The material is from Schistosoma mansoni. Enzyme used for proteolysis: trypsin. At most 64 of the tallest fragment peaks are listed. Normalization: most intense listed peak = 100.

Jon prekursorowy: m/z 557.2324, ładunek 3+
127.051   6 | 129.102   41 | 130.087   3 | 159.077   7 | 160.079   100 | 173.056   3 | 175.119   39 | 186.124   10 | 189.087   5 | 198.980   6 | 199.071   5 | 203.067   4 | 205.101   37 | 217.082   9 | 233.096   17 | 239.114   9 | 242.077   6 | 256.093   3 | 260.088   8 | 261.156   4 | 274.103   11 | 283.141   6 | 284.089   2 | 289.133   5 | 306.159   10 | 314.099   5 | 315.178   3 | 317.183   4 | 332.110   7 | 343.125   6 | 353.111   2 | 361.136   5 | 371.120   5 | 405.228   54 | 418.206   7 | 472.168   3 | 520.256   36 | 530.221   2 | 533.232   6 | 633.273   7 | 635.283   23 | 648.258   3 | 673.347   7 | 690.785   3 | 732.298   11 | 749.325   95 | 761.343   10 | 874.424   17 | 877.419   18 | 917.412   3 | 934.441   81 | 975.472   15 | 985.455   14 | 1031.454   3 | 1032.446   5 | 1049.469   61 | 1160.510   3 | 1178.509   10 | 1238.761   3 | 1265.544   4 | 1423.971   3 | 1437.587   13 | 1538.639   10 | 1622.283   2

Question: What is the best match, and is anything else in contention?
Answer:
  MTGDSEDGKNDDVMR, probability 99%

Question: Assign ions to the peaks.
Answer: 749.325 = y6 | 934.441 = y8 | 1049.469 = y9 | 405.228 = y3 | 175.119 = y1 | 205.101 = a2 | 520.256 = y4 | 635.283 = y5 | 877.419 = y7 | 233.096 = b2 | 1437.587 = y13 | 732.298 = y6-NH3 | 274.103 = internal TGD | 1178.509 = y10 | 306.159 = y2 | 1538.639 = y14 | 186.124 = internal GK | 217.082 = internal SE | 260.088 = internal GDS | 633.273 = y11²⁺ | 332.110 = internal DSE | 159.077 = internal TG | 242.077 = internal GDS-H2O | 189.087 = internal SE-CO | 314.099 = internal DSE-H2O | 1032.446 = y9-NH3 | 289.133 = y2-NH3 | 199.071 = internal SE-H2O | 361.136 = internal TGDS | 203.067 = internal DS | 1265.544 = y11 | 1031.454 = y9-H2O | 1160.510 = y10-H2O | 917.412 = y8-NH3 | 690.785 = y12²⁺ | 173.056 = internal GD | 256.093 = internal TGD-H2O

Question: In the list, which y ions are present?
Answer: y1, y2, y3, y4, y5, y6, y7, y8, y9, y10, y11, y12, y13 and y14.